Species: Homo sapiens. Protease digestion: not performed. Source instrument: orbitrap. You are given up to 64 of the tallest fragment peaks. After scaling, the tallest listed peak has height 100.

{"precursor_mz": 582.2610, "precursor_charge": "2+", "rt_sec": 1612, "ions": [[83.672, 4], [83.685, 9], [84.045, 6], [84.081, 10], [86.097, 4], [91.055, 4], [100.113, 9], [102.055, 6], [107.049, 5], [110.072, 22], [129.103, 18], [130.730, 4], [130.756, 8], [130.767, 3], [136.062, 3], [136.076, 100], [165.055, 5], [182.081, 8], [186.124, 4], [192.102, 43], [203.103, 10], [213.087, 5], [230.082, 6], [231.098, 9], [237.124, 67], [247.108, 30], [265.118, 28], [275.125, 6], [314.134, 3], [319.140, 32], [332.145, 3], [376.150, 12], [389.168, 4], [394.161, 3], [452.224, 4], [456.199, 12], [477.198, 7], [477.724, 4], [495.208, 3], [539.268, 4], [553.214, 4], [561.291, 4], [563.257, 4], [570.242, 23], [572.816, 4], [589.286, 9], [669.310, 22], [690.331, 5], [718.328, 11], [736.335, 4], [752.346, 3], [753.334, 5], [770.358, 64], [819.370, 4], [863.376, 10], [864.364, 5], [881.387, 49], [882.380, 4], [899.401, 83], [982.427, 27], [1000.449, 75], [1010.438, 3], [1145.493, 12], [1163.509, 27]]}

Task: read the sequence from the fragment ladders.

Precursor record: m/z 582.2610 | charge 2+ | neutral mass 1162.507 Da.

y ladder, read from the C-terminal end, beginning with water plus a proton (19.018):
y1 182.081: +163.063 = Y
y2 319.140: +137.059 = H
y3 456.199: +137.059 = H
y4 570.242: +114.043 = N
y5 669.310: +99.068 = V
y6 770.358: +101.048 = T
y7 899.401: +129.043 = E
y8 1000.449: +101.048 = T
Remainder from the last y ion to MH+: 163.07 = Y

b fragments, read from the N-terminus, starting with one proton (1.007):
b2 265.118: +264.111 = a gap that could be T + Y
b3 394.161: +129.043 = E
b4 495.208: +101.047 = T

So the match is YTETVNHHY, and its mass works out to 1162.504 Da.

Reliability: 0.99
Ion assignments: immonium E-H2O at 84.045; immonium E at 102.055; immonium H at 110.072; immonium Y at 136.076; y1 at 182.081; int(TE-CO) at 203.103; int(TE-H2O) at 213.087; int(TE) at 231.098; a2 at 237.124; b2-H2O at 247.108; b2 at 265.118; int(HH) at 275.125; int(TET-H2O) at 314.134; y2 at 319.140; int(TET) at 332.145; b3-H2O at 376.150; int(NHH) at 389.168; b3 at 394.161; int(TVNH) at 452.224; y3 at 456.199; b4-H2O at 477.198; b4 at 495.208; y4-NH3 at 553.214; y4 at 570.242; y5 at 669.310; y6-H2O at 752.346; y6-NH3 at 753.334; y6 at 770.358; y7-H2O at 881.387; y7-NH3 at 882.380; y7 at 899.401; y8 at 1000.449; prec at 1163.509